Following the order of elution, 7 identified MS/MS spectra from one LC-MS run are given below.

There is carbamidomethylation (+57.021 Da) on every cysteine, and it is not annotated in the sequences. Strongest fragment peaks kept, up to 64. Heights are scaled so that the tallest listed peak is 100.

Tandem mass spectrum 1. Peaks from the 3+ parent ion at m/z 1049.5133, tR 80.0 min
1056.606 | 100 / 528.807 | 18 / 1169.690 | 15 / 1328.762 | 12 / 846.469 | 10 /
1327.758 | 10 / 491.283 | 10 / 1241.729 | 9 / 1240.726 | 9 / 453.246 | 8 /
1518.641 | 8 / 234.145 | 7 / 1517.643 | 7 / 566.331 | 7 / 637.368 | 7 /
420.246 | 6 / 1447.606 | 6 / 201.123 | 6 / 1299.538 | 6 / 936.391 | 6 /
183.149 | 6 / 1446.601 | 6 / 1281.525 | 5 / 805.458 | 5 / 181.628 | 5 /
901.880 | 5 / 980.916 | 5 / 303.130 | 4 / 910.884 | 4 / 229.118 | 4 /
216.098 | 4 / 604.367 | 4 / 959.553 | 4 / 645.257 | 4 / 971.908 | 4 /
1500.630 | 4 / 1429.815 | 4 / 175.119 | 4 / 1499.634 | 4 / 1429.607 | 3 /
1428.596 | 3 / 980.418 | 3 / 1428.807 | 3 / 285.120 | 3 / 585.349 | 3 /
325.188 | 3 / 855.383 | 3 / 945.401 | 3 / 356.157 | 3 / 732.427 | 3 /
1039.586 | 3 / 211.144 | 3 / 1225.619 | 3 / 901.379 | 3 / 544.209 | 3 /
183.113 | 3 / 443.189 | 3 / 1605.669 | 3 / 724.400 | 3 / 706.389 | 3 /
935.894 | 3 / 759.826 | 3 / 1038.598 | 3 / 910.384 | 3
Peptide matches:
* EVEGM(ox)TPEHCIFASNTSALPINQIASVSK, probability 99%
Assignments: 183.15 internal LP-CO | 201.12 a2 | 211.14 internal LP | 216.10 internal NT | 229.12 b2 | 234.15 y2 | 285.12 internal SNT-H2O | 303.13 internal SNT | 325.19 internal PIN | 420.25 y4 | 453.25 internal PINQ | 491.28 y5 | 528.81 y10^2+ | 544.21 b5-H2O | 566.33 internal PINQI | 585.35 y11^2+ | 604.37 y6 | 637.37 internal PINQIA | 645.26 b6-H2O | 706.39 y14-NH3^2+ | 732.43 y7 | 846.47 y8 | 901.38 b16-H2O^2+ | 901.88 b16-NH3^2+ | 910.38 b16^2+ | 910.88 b16^2+ isotope | 959.55 y9 | 980.42 b18-H2O^2+ | 980.92 b18-NH3^2+ | 1038.60 y10-H2O | 1039.59 y10-NH3 | 1056.61 y10 | 1169.69 y11 | 1240.73 y12 | 1241.73 y12 isotope | 1281.53 b11-H2O | 1299.54 b11 | 1327.76 y13 | 1328.76 y13 isotope | 1428.60 b12-H2O | 1428.81 y14 | 1429.61 b12-H2O isotope | 1429.82 y14 isotope | 1446.60 b12 | 1447.61 b12 isotope | 1499.63 b13-H2O | 1500.63 b13-H2O isotope | 1517.64 b13 | 1518.64 b13 isotope

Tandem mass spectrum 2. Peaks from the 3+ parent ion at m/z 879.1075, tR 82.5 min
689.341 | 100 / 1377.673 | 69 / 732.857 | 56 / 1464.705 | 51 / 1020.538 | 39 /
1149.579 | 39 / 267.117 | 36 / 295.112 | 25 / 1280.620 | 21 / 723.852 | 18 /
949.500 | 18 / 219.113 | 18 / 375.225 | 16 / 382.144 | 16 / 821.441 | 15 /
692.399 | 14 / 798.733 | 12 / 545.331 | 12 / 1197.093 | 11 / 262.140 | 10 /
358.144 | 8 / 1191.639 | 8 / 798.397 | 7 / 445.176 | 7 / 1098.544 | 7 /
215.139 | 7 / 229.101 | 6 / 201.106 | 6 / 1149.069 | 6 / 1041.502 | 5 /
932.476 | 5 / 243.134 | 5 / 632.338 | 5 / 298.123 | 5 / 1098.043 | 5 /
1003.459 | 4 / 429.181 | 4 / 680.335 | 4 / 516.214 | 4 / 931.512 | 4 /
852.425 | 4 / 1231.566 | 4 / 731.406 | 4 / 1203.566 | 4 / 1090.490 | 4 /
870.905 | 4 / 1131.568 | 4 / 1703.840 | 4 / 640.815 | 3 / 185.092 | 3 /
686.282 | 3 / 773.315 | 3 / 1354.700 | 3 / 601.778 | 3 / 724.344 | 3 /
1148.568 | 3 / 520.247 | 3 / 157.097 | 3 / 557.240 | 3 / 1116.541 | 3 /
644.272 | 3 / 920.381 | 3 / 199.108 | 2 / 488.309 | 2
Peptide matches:
* IEPTLSQYPHDYPYSLVSQELR, probability 90%
Assignments: 215.14 a2 | 243.13 b2 | 632.34 y5 | 731.41 y6 | 798.40 y20^3+ | 798.73 y20^3+ isotope | 852.43 y14^2+ | 932.48 b8 | 1041.50 y17^2+ | 1098.04 y18^2+ | 1098.54 y18^2+ isotope | 1148.57 y19^2+ | 1149.07 y19^2+ isotope | 1191.64 y10 | 1197.09 y20^2+ | 1354.70 y11 | 1703.84 y14
Probably mixed in: YMSPMEAQEFGILDK [z=2] - 262.14 y2 | 295.11 b2 | 375.23 y3 | 382.14 b3 | 488.31 y4 | 545.33 y5 | 692.40 y6 | 821.44 y7 | 949.50 y8 | 1020.54 y9 | 1149.58 y10 | 1280.62 y11 | 1377.67 y12 | 1464.71 y13

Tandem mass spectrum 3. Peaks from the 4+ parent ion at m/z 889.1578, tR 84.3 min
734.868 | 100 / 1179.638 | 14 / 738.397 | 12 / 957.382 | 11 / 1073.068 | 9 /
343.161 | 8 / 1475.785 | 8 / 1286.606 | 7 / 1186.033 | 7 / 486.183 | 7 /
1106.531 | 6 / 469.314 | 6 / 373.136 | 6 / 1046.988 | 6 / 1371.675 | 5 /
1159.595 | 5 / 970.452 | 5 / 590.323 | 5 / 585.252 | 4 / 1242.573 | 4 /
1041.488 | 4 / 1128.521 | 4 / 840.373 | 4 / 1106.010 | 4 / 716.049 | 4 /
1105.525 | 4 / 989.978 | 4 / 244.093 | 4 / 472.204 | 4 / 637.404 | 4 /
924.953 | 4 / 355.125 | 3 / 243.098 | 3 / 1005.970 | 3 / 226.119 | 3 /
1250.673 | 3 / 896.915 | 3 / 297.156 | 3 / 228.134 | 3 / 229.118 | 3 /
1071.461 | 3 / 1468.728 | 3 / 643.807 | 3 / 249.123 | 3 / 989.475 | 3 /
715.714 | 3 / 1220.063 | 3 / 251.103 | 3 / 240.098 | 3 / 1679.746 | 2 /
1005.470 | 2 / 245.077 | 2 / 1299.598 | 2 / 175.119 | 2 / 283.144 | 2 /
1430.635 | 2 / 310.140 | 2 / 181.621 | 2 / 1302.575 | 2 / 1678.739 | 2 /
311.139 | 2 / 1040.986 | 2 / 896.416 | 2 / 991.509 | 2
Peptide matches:
* (ac)-AEQDVENELLDYDEDEEPQAPQESTPAPPKK, probability 99%
Assignments: 243.10 b2 | 297.16 internal PQA | 343.16 a3 | 355.13 internal EQD-H2O | 373.14 internal EQD | 469.31 y4 | 472.20 internal EQDV | 486.18 b4 | 585.25 b5 | 590.32 y11^2+ | 637.40 y6 | 738.40 y14^2+ | 924.95 y17^2+ | 957.38 b8 | 989.48 y18^2+ | 989.98 y18^2+ isotope | 1046.99 y19^2+ | 1128.52 y20^2+ | 1179.64 y11 | 1186.03 y21^2+ | 1242.57 y22^2+ | 1250.67 y12 | 1475.79 y14

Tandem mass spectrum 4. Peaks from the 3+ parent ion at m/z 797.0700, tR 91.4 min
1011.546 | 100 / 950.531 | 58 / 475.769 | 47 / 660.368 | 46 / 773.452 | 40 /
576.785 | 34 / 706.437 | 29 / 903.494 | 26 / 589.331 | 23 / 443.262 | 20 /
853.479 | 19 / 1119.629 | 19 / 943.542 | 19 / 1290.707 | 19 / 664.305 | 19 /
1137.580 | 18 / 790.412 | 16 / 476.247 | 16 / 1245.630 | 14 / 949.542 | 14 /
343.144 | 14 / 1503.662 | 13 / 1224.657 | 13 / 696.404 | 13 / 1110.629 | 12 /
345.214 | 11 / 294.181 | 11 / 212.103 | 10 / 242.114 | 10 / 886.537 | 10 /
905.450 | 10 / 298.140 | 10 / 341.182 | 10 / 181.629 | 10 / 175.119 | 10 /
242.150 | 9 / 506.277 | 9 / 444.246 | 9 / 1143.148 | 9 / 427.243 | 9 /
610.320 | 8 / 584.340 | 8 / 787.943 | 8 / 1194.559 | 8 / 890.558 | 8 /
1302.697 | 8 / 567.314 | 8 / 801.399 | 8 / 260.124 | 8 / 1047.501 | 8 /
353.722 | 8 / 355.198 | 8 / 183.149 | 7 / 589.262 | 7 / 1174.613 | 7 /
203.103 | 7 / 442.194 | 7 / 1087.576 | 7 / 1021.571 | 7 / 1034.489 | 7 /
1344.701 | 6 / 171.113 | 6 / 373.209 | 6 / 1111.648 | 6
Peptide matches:
* GSPAEFSQLQVDDEILAINNTK, probability 90%
Assignments: 242.11 b3 | 442.19 b5 | 476.25 y4 | 589.26 b6 | 589.33 y5 | 660.37 y6 | 773.45 y7 | 886.54 y8 | 1245.63 y11 | 1344.70 y12 | 1503.66 b14

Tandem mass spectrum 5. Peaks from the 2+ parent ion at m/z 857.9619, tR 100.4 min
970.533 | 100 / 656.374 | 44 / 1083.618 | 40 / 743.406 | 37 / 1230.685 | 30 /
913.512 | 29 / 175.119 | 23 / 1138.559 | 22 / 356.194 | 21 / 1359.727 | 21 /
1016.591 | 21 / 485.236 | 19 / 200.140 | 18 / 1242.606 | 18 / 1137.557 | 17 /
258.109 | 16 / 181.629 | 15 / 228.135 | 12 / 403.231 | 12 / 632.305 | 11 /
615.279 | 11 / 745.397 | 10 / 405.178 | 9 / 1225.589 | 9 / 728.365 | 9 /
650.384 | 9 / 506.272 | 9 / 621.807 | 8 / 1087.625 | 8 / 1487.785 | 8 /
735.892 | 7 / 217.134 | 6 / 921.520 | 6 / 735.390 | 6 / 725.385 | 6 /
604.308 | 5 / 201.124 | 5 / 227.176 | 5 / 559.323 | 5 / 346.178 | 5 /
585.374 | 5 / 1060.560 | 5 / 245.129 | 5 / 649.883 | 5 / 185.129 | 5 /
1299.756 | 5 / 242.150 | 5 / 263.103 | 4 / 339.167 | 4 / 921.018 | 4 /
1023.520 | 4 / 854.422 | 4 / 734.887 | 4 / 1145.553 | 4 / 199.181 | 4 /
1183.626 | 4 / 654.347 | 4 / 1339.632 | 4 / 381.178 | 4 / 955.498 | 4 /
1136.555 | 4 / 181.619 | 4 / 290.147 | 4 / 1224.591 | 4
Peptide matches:
* NLQEFLGGLSPGVLDR, probability 99%
Assignments: 175.12 y1 | 200.14 a2 | 201.12 internal LS | 228.14 b2 | 242.15 internal LQ | 258.11 internal QE | 290.15 y2 | 339.17 b3-NH3 | 356.19 b3 | 403.23 y3 | 405.18 internal QEF | 485.24 b4 | 559.32 y5 | 604.31 a5 | 615.28 b5-NH3 | 632.31 b5 | 656.37 y6 | 728.37 b6-NH3 | 735.39 y14-H2O^2+ | 735.89 y14-H2O^2+ isotope | 743.41 y7 | 745.40 b6 | 913.51 y9 | 955.50 b9-NH3 | 970.53 y10 | 1083.62 y11 | 1230.69 y12 | 1359.73 y13 | 1487.79 y14

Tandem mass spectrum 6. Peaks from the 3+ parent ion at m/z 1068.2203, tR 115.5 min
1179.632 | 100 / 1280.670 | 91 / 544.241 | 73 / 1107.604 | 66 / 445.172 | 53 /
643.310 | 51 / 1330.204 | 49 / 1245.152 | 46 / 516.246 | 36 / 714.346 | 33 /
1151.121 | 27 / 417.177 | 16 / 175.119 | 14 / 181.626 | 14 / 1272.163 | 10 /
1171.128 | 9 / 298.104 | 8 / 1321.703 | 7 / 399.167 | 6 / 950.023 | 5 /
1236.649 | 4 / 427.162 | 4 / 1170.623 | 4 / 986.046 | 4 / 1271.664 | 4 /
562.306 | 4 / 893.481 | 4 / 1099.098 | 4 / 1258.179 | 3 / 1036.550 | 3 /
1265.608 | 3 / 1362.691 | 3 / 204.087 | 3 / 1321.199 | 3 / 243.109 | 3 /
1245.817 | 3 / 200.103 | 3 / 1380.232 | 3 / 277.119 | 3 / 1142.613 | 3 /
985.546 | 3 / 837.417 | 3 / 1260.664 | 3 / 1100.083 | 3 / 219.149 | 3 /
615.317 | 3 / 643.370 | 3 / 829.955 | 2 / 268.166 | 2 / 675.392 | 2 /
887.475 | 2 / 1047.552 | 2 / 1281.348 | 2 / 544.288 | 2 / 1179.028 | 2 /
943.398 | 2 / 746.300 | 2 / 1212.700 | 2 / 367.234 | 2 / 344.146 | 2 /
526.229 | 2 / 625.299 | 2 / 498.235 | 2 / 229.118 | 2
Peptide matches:
* (pyro)-QGEFVVAMGSPFALQNTITSGIVSSAQRPAR, probability 90%
Assignments: 175.12 y1 | 200.10 internal AQ | 243.11 internal QN | 277.12 internal EF | 298.10 b3 | 417.18 a4 | 427.16 b4-H2O | 445.17 b4 | 516.25 a5 | 526.23 b5-H2O | 544.24 b5 | 615.32 a6 | 625.30 b6-H2O | 643.31 b6 | 714.35 b7 | 893.48 y17^2+ | 950.02 y18^2+ | 985.55 y19^2+ | 986.05 y19^2+ isotope | 1099.10 y21-NH3^2+ | 1107.60 y21^2+ | 1142.61 y22-NH3^2+ | 1151.12 y22^2+ | 1170.62 y23-H2O^2+ | 1171.13 y23-NH3^2+ | 1179.63 y23^2+ | 1236.65 y24-NH3^2+ | 1245.15 y24^2+ | 1271.66 y25-H2O^2+ | 1272.16 y25-NH3^2+ | 1280.67 y25^2+ | 1321.20 y26-H2O^2+ | 1321.70 y26-NH3^2+ | 1330.20 y26^2+

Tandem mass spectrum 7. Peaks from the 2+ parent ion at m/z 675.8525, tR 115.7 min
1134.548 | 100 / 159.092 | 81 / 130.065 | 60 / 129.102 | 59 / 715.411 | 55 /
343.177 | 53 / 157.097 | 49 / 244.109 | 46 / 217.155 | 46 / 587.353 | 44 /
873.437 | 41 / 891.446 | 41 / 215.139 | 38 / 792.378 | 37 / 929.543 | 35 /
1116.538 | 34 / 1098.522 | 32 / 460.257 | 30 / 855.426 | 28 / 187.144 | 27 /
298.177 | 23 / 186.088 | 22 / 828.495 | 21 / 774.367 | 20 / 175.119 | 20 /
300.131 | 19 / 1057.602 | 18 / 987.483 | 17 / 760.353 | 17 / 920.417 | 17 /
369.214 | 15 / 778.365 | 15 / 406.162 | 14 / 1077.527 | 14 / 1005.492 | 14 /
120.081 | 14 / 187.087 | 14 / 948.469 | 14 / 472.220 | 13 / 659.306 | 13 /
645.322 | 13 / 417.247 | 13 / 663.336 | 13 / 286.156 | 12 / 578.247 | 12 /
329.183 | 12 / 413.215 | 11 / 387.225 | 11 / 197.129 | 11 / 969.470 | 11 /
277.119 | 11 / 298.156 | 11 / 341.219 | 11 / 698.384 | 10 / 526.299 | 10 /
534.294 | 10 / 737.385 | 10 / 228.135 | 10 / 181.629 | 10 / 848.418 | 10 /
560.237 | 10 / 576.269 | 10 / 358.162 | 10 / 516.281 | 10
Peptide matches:
* LTTAFEEVWGVV, probability 99%
Assignments: 120.08 Imm-F | 129.10 internal GV-CO | 157.10 internal GV | 159.09 Imm-W | 187.14 a2 | 197.13 b2-H2O | 215.14 b2 | 217.16 y2 | 244.11 internal WG | 277.12 internal FE | 286.16 internal VW | 298.18 b3-H2O | 343.18 internal VWG | 358.16 internal EEV | 369.21 b4-H2O | 387.23 b4 | 406.16 internal FEE | 460.26 y4 | 472.22 internal EVWG | 516.28 b5-H2O | 534.29 b5 | 645.32 b6-H2O | 663.34 b6 | 774.37 b7-H2O | 792.38 b7 | 873.44 b8-H2O | 891.45 b8 | 1077.53 b9 | 1116.54 b10-H2O | 1134.55 b10
Probably mixed in: GQNLLLTNLQTIQGILER [z=3] - 175.12 y1 | 186.09 b2 | 300.13 b3 | 413.22 b4 | 417.25 y3 | 526.30 b5 | 587.35 y5 | 715.41 y6 | 828.50 y7 | 929.54 y8 | 1057.60 y9

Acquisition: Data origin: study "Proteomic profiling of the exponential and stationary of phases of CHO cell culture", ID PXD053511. The sample derives from Cricetulus griseus. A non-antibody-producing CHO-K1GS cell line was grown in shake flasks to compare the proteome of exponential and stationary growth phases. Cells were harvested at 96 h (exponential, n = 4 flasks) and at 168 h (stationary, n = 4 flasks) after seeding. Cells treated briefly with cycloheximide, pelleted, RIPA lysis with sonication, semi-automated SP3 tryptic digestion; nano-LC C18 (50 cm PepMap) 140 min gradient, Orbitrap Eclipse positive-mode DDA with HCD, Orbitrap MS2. Recorded for this sample: strain: CHO-K1GS (non-antibody producing); material: cell pellet; medium: CD FortiCHO with 4 mM L-glutamine; treatment: cycloheximide before harvest; dose: 100 µg/ml for 5 min; time: 96 h (exponential phase). The sample was digested using trypsin. Spectra were recorded on Orbitrap Eclipse using HCD fragmentation.